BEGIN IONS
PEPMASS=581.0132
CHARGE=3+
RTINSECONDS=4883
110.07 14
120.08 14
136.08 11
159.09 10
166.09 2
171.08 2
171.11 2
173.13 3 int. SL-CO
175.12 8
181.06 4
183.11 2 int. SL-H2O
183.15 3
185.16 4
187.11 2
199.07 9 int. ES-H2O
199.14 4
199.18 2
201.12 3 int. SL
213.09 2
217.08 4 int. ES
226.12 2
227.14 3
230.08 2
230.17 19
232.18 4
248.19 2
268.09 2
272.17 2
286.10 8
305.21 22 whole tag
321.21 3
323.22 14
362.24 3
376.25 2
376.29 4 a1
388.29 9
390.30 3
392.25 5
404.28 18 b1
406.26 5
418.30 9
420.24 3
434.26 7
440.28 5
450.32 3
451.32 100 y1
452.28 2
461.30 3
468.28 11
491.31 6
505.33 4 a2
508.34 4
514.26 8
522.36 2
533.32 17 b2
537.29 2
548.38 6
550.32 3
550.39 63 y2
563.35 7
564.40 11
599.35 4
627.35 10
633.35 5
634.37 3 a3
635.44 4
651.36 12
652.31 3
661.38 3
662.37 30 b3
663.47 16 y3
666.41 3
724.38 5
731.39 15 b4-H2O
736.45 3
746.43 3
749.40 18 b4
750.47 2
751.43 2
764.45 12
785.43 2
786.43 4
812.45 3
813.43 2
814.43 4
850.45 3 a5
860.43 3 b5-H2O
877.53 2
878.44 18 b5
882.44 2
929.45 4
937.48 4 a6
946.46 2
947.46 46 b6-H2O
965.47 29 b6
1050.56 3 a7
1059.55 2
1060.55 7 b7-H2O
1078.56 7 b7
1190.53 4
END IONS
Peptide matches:
* [+304.2071]-VEESESLIVK[+304.2071] (confident, 99%)
Theoretical neutral mass: 1740.0166 Da | Intensity explained: 55% | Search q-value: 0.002 | Protein: Obscurin-like protein 1 (Obsl1, D3YYU8) | Residues: 756-765 | Taxon: Mus musculus | Observed mass: 1740.018 Da | Stretches of unproven order: none

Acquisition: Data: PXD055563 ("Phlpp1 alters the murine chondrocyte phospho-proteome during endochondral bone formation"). Sample source (organism): Mus musculus. Conditions of this sample: material: chondrocytes; extract: total protein (unenriched); fraction: 09. Cleavage enzyme: trypsin. Note that the instrument was Orbitrap Fusion Lumos.